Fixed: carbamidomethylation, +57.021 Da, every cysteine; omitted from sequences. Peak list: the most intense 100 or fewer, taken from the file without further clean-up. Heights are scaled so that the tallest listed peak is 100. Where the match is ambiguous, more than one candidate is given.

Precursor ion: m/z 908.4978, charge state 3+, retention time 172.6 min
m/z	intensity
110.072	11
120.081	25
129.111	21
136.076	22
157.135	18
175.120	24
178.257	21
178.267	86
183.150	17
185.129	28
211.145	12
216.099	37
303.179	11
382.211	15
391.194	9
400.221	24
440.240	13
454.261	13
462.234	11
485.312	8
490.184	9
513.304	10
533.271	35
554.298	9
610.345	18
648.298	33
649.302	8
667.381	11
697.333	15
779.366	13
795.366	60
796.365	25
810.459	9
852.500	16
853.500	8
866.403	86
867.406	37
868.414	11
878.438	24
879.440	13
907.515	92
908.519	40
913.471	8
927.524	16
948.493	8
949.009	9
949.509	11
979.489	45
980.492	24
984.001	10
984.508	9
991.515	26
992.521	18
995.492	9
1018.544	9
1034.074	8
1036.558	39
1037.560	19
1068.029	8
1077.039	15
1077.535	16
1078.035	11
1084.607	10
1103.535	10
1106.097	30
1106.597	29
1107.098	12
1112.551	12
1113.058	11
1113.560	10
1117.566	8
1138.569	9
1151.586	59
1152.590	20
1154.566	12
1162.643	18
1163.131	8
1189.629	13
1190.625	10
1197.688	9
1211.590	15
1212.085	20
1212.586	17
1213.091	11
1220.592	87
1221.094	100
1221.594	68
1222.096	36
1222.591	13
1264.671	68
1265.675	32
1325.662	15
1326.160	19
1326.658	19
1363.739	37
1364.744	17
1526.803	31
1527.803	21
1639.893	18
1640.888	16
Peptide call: LASQIGSGLTGVLYVLDEPSIGLHQR, probability 0.99
Molecular formula: C121H199N33O38
Monoisotopic mass: 2722.4654 Da
Precursor error: +2.3 ppm
Organism: Rhizobium etli
Annotation:
175.120: y1
303.179: y2
440.240: y3
610.345: y5
810.459: y7
454.261: y8^2
1036.558: y9
1151.586: y10
1264.671: y11
1363.739: y12
1526.803: y13
1639.893: y14
949.009: y17^2
1034.074: y19^2
1106.097: y21^2
1162.643: y22^2
185.129: b2
400.221: b4
513.304: b5
1084.607: b12
1197.688: b13
1018.544: y9-H2O
382.211: b4-H2O
157.135: a2
485.312: a5
110.072: immonium H
136.076: immonium Y
949.509: y17^2 isotope
1037.560: y9 isotope
1106.597: y21^2 isotope
1107.098: y21^2 2nd isotope
1152.590: y10 isotope
1265.675: y11 isotope
1364.744: y12 isotope
1527.803: y13 isotope
1640.888: y14 isotope

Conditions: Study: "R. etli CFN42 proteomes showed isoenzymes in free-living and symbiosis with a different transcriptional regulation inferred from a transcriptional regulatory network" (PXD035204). The sample was taken from Rhizobium etli CFN 42. Experimental condition: strain: CFN42; material: bacteroids from root nodules; setting: symbiosis with Phaseolus vulgaris; time: 18 days post-inoculation. Proteins were proteolysed with trypsin. Note that the data were acquired on LTQ with HCD fragmentation.